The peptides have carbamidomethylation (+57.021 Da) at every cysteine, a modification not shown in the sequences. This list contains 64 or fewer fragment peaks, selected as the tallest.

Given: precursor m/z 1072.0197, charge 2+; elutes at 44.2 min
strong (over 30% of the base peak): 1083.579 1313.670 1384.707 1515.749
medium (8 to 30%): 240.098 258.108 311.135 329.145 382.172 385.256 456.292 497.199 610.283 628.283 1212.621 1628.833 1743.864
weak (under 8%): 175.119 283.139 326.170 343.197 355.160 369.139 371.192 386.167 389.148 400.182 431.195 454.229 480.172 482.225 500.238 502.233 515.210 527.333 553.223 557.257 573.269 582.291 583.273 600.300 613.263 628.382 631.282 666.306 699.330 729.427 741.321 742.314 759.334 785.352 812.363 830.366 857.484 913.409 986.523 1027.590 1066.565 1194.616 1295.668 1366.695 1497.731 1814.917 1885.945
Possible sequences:
1) EQAADLMATEPEQTTAAPLR, 99%
Modifications: none
Elemental formula: C89H147N25O34S
Error: -0.7 ppm
Intensity explained: 87%
Source protein: PPM-type phosphatase domain-containing protein (FRAAL6686, Q0RB79)
Species: Frankia alni
Stretches of unproven order: E1-Q2, P18-L19
Labelled peaks:
175.119,y1
385.256,y3
456.292,y4
527.333,y5
628.382,y6
729.427,y7
857.484,y8
986.523,y9
1083.579,y10
1212.621,y11
1313.670,y12
1384.707,y13
1515.749,y14
1628.833,y15
1743.864,y16
1885.945,y18
258.108,b2
329.145,b3
400.182,b4
515.210,b5
759.334,b7
830.366,b8
1194.616,y11-H2O
1295.668,y12-H2O
1366.695,y13-H2O
1497.731,y14-H2O
240.098,b2-H2O
311.135,b3-H2O
382.172,b4-H2O
497.199,b5-H2O
610.283,b6-H2O
741.321,b7-H2O
742.314,b7-NH3
812.363,b8-H2O
913.409,b9-H2O
355.160,internal PEQ
371.192,internal AADL
386.167,internal QAAD
431.195,internal ADLM
557.257,internal PEQTT

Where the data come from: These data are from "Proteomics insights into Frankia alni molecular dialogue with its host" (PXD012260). This one is from Frankia alni ACN14a. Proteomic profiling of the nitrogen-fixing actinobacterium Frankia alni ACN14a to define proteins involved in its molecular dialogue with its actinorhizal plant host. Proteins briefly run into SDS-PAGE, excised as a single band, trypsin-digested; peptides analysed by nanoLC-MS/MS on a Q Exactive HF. Sample conditions: strain: ACN14a. Protease used: trypsin.